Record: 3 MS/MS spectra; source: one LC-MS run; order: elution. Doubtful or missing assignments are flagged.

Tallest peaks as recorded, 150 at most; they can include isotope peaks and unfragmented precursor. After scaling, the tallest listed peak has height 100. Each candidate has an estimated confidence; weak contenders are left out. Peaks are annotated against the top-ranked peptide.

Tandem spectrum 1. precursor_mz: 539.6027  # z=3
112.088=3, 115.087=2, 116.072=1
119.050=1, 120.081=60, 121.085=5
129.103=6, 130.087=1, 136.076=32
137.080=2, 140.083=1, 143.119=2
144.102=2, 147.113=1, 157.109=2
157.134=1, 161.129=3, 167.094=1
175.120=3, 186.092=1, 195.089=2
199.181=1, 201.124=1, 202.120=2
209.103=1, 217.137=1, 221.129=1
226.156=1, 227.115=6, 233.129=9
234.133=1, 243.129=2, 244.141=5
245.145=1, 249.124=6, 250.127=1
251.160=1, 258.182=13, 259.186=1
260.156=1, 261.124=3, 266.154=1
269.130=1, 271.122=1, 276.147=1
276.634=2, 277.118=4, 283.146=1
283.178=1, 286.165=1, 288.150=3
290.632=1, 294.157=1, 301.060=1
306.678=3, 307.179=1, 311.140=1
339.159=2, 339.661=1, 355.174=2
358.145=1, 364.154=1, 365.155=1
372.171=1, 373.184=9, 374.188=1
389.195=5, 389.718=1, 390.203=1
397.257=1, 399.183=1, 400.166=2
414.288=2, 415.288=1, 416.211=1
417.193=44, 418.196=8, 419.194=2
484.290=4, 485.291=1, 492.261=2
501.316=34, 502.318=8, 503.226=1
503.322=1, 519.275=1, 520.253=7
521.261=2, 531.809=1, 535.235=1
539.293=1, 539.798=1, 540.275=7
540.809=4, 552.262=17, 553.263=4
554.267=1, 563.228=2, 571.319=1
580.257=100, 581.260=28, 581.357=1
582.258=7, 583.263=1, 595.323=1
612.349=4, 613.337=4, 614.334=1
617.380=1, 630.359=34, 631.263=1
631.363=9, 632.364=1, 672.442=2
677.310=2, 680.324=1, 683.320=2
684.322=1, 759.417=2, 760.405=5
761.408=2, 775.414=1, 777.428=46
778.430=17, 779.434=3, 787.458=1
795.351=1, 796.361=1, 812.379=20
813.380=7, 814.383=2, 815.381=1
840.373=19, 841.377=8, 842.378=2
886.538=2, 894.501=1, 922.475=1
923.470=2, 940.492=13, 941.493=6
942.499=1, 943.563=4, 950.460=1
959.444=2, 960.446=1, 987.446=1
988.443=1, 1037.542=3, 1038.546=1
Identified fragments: 147.113 is y(1) +K | 414.288 is y(3) +R[+14.0157]P | 501.316 is y(4) +S | 251.160 is y(4)++ | 630.359 is y(5) +E | 777.428 is y(6) +F | 940.492 is y(7) +Y | 1037.542 is y(8) +P | 519.275 is y(8)++ | 288.150 is b(2) +RM | 417.193 is b(3) +E | 580.257 is b(4) +Y | 290.632 is b(4)++ | 677.310 is b(5) +P | 339.159 is b(5)++ | 840.373 is b(6) +Y | 987.446 is b(7) +F | 129.103 is y(1)-H2O | 130.087 is y(1)-NH3 | 226.156 is y(2)-H2O | 397.257 is y(3)-NH3 | 484.290 is y(4)-NH3 | 612.349 is y(5)-H2O | 613.337 is y(5)-NH3 | 306.678 is y(5)-H2O++ | 759.417 is y(6)-H2O | 760.405 is y(6)-NH3 | 922.475 is y(7)-H2O | 923.470 is y(7)-NH3 | 271.122 is b(2)-NH3 | 399.183 is b(3)-H2O | 400.166 is b(3)-NH3 | 563.228 is b(4)-NH3 | 260.156 is a(2) | 389.195 is a(3) | 552.262 is a(4) | 812.379 is a(6) | 959.444 is a(7) | 233.129 is int(YP-CO) | 249.124 is int(FE-CO) | 261.124 is int(YP) | 277.118 is int(FE) | 283.146 is int(YF-CO) | 311.140 is int(YF) | 364.154 is int(FES) | 112.088 is Imm-R-NH3 | 120.081 is Imm-F | 136.076 is Imm-Y | 121.085 is Imm-F isotope | 137.080 is Imm-Y isotope | 234.133 is int(YP-CO) isotope | 250.127 is int(FE-CO) isotope | 307.179 is y(5)-H2O++ isotope | 339.661 is b(5)++ isotope | 415.288 is y(3) isotope | 418.196 is b(3) isotope | 485.291 is y(4)-NH3 isotope | 502.318 is y(4) isotope | 503.322 is y(4) 2nd isotope | 553.263 is a(4) isotope | 554.267 is a(4) 2nd isotope | 581.260 is b(4) isotope | 582.258 is b(4) 2nd isotope | 583.263 is b(4) 3rd isotope | 631.363 is y(5) isotope | 632.364 is y(5) 2nd isotope | 761.408 is y(6)-NH3 isotope | 778.430 is y(6) isotope | 779.434 is y(6) 2nd isotope | 813.380 is a(6) isotope | 814.383 is a(6) 2nd isotope | 815.381 is a(6) 3rd isotope | 841.377 is b(6) isotope | 842.378 is b(6) 2nd isotope | 941.493 is y(7) isotope | 942.499 is y(7) 2nd isotope | 960.446 is a(7) isotope | 988.443 is b(7) isotope | 1038.546 is y(8) isotope
Best candidate: RMEYPYFESR[+14.0157]PK (confidence 0.60); RMEYPYFESRPK[+14.0157] (confidence 0.20); other (confidence 0.20)
Taxon: Kuenenia stuttgartiensis

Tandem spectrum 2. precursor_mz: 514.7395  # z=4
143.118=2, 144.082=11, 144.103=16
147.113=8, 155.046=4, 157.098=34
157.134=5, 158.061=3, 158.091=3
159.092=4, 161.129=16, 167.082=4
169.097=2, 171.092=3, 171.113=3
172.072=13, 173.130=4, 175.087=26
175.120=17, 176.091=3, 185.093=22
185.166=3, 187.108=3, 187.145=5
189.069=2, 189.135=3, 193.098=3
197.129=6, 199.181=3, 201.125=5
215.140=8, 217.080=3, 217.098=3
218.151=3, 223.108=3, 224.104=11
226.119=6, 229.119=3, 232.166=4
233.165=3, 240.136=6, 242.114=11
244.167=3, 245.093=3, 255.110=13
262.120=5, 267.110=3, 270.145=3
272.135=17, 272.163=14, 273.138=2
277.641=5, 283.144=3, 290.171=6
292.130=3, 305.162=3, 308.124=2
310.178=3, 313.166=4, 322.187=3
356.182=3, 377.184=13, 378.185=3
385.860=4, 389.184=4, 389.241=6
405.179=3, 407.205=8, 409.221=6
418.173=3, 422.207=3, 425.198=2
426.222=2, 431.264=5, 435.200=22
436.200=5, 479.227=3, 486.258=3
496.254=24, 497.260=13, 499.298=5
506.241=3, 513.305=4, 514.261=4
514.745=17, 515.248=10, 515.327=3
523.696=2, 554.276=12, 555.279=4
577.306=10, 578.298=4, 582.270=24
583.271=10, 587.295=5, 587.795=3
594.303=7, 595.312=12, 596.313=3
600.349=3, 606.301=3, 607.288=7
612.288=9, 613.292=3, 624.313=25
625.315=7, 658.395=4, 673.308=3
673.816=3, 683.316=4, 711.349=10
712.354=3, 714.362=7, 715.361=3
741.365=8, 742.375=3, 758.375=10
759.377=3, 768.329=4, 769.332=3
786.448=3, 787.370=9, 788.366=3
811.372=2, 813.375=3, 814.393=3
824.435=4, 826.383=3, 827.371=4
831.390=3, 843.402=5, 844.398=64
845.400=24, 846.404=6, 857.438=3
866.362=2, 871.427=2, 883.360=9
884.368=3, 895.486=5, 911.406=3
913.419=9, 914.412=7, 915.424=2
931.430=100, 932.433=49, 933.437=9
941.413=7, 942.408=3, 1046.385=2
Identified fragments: 147.113 is y(1) +K | 290.171 is y(2) +E[+14.0157] | 389.241 is y(3) +V | 577.306 is y(5) +GM | 714.362 is y(6) +H | 843.402 is y(7) +E | 422.207 is y(7)++ | 486.258 is y(8)++ +K | 587.295 is y(9)++ +W[+15.9949] | 673.308 is y(11)++ +GD | 811.372 is y(13)++ +FE | 272.135 is b(2) +DR | 435.200 is b(3) +Y | 582.270 is b(4) +F | 768.329 is b(6) +EG | 883.360 is b(7) +D | 405.179 is b(9)+++ +W[+15.9949]K | 272.163 is y(2)-H2O | 826.383 is y(7)-NH3 | 255.110 is b(2)-NH3 | 418.173 is b(3)-NH3 | 407.205 is a(3) | 554.276 is a(4) | 425.198 is int(HGMV) | 159.092 is Imm-W | 273.138 is b(2) isotope | 436.200 is b(3) isotope | 555.279 is a(4) isotope | 583.271 is b(4) isotope | 587.795 is y(9)++ isotope | 673.816 is y(11)++ isotope | 715.361 is y(6) isotope | 769.332 is b(6) isotope | 884.368 is b(7) isotope
Best candidate: DRYFEGDW[+15.9949]KEHGMVE[+14.0157]K (confidence 0.90)
Elemental formula: C91H130N24O29S
Mass error: +6.4 ppm
Taxon: Kuenenia stuttgartiensis

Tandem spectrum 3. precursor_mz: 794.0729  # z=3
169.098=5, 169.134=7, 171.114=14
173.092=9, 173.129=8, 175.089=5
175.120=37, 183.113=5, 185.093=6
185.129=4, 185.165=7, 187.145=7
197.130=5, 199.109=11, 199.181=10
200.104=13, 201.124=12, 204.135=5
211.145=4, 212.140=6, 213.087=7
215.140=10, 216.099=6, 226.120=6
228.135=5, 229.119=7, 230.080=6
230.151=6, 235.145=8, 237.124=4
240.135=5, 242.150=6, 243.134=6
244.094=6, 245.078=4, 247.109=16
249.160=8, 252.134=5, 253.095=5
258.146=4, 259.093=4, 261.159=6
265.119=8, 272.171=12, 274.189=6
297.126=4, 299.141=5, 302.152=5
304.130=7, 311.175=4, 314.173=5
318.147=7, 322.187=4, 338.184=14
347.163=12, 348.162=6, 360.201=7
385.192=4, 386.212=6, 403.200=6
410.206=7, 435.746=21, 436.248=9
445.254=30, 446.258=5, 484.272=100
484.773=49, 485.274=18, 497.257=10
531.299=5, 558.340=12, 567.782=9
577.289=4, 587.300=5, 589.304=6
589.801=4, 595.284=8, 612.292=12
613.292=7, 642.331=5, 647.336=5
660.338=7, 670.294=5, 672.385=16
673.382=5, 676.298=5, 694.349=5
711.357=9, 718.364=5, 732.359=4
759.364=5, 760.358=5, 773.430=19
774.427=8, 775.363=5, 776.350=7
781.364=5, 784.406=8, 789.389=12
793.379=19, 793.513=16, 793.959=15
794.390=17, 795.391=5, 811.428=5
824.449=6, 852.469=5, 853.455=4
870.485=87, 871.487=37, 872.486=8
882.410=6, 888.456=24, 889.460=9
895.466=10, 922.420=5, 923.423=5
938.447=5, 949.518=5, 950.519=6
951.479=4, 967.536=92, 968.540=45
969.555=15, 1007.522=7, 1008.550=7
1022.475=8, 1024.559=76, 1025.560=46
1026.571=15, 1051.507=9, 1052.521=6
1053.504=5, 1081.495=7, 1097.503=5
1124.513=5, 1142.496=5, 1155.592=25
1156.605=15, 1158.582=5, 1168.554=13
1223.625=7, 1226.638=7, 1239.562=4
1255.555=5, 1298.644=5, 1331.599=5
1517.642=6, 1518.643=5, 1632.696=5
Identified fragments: 175.120 is y(1) +R | 274.189 is y(2) +V | 445.254 is y(4) +GN | 558.340 is y(5) +I | 672.385 is y(6) +N | 773.430 is y(7) +T | 870.485 is y(8) +P | 435.746 is y(8)++ | 967.536 is y(9) +P | 484.272 is y(9)++ | 1024.559 is y(10) +G | 1155.592 is y(11) +M | 1226.638 is y(12) +A | 171.114 is b(2) +IG | 302.152 is b(3) +M | 403.200 is b(4) +T | 531.299 is b(5) +K | 660.338 is b(6) +E | 789.389 is b(7) +E | 888.456 is b(8) +V | 1051.507 is b(9) +Y | 852.469 is y(8)-H2O | 853.455 is y(8)-NH3 | 949.518 is y(9)-H2O | 950.519 is y(9)-NH3 | 1007.522 is y(10)-NH3 | 385.192 is b(4)-H2O | 642.331 is b(6)-H2O | 567.782 is b(10)-H2O++ | 173.092 is int(TA) | 199.109 is int(PT) | 201.124 is int(EV-CO) | 212.140 is int(TK-H2O) | 216.099 is int(TN) | 228.135 is int(NI) | 229.119 is int(EV) | 230.151 is int(TK) | 237.124 is int(YT-CO) | 240.135 is int(KE-H2O) | 247.109 is int(YT-H2O) | 252.134 is int(GPP) | 258.146 is int(KE) | 259.093 is int(EE) | 265.119 is int(YT) | 410.206 is int(PPTN) | 436.248 is y(8)++ isotope | 446.258 is y(4) isotope | 484.773 is y(9)++ isotope | 485.274 is y(9)++ 2nd isotope | 774.427 is y(7) isotope | 871.487 is y(8) isotope | 872.486 is y(8) 2nd isotope | 889.460 is b(8) isotope | 968.540 is y(9) isotope | 1025.560 is y(10) isotope | 1026.571 is y(10) 2nd isotope | 1156.605 is y(11) isotope
Best candidate: IGMTKEEVYTAMGPPTNIGNVR picked at isotope +2 (confidence 0.99)
Elemental formula: C102H168N28O33S2
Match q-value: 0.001
Taxon: Kuenenia stuttgartiensis

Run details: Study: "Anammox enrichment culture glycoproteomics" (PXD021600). Species in the dataset: Candidatus Kuenenia stuttgartensis and Candidatus Brocadia sapporoensis. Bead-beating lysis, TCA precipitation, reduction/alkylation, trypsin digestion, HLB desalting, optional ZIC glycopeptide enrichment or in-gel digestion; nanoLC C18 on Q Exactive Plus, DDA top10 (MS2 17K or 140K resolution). Sample conditions: material: enrichment culture biomass. Enzymatic digestion was performed using trypsin. Precursor fragmentation: HCD.